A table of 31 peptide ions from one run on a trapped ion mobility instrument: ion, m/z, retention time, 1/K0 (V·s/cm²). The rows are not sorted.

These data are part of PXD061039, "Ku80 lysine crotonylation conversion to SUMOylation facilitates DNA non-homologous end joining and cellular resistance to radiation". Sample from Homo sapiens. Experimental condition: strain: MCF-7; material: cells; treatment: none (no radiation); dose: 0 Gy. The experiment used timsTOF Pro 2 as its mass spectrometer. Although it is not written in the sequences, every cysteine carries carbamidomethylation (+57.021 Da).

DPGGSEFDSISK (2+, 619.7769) RT 20.8 min; 1/K0 = 0.887
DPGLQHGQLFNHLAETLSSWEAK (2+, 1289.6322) RT 71.5 min; 1/K0 = 1.335
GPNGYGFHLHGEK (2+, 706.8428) RT 8.4 min; 1/K0 = 0.989
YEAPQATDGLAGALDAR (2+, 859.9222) RT 41.2 min; 1/K0 = 1.107
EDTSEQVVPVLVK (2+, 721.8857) RT 40.2 min; 1/K0 = 0.996
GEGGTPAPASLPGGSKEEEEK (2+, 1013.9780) RT 11.3 min; 1/K0 = 1.139
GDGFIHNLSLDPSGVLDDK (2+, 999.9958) RT 60.9 min; 1/K0 = 1.179
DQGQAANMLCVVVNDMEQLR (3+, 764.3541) RT 85.8 min; 1/K0 = 1.002
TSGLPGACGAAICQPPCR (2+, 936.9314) RT 27.0 min; 1/K0 = 1.135
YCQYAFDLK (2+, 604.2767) RT 32.5 min; 1/K0 = 0.947
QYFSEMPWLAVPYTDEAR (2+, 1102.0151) RT 78.2 min; 1/K0 = 1.240
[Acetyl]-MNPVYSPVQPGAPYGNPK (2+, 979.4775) RT 53.0 min; 1/K0 = 1.171
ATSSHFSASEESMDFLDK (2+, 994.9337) RT 36.8 min; 1/K0 = 1.179
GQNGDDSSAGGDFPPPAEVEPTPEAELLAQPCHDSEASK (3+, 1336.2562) RT 54.1 min; 1/K0 = 1.124
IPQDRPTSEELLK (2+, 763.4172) RT 17.5 min; 1/K0 = 1.033
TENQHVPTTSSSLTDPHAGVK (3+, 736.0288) RT 11.5 min; 1/K0 = 0.992
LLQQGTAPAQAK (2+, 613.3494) RT 7.8 min; 1/K0 = 0.934
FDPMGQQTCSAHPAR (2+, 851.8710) RT 10.7 min; 1/K0 = 1.085
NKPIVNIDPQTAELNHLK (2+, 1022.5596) RT 33.2 min; 1/K0 = 1.210
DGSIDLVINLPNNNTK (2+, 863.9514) RT 58.5 min; 1/K0 = 1.090
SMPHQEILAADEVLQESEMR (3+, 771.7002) RT 53.5 min; 1/K0 = 0.949
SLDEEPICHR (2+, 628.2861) RT 8.6 min; 1/K0 = 0.924
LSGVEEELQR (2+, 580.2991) RT 19.0 min; 1/K0 = 0.906
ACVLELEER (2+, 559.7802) RT 26.1 min; 1/K0 = 0.900
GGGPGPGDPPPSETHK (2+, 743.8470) RT 4.4 min; 1/K0 = 0.985
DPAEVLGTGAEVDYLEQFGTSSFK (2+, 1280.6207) RT 80.3 min; 1/K0 = 1.304
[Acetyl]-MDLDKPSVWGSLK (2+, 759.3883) RT 58.8 min; 1/K0 = 1.045
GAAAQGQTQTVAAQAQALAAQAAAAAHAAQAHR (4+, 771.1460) RT 57.1 min; 1/K0 = 1.034
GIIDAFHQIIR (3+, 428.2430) RT 58.5 min; 1/K0 = 0.788
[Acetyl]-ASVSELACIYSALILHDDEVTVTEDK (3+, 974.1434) RT 88.5 min; 1/K0 = 1.130
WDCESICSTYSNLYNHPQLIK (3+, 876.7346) RT 55.7 min; 1/K0 = 1.024